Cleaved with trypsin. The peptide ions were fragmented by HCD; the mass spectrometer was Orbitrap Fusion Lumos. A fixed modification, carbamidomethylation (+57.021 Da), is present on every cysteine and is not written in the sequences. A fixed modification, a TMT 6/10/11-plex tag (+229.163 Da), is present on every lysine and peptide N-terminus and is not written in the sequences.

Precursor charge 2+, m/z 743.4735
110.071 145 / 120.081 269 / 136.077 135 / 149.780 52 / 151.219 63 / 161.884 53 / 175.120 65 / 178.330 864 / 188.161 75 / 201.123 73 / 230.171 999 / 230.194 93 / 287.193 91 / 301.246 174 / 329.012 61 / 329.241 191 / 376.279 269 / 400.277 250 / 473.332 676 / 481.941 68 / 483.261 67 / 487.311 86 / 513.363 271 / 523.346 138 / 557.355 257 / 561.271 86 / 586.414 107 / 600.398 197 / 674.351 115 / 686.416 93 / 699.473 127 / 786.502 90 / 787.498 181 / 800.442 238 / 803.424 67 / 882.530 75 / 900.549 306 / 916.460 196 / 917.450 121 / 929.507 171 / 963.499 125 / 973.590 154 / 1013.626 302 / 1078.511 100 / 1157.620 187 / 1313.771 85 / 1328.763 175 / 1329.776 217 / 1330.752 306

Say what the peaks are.
y1 at 376.279; y2 at 473.332; y3 at 586.414; y5 at 787.498; y7 at 973.590; y7(2+) at 487.311; b1 at 287.193; b2 at 400.277; b3 at 513.363; b4 at 600.398; b5 at 699.473; b6 at 786.502; b7 at 900.549; b8 at 1013.626; b7-H2O at 882.530; tag ion at 230.171

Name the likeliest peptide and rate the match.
{"GLISVSNLPK": "99%"}

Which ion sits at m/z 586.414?
The signal at m/z 586.414 corresponds to y3, namely the last 3 residues (LPK), charge 1+.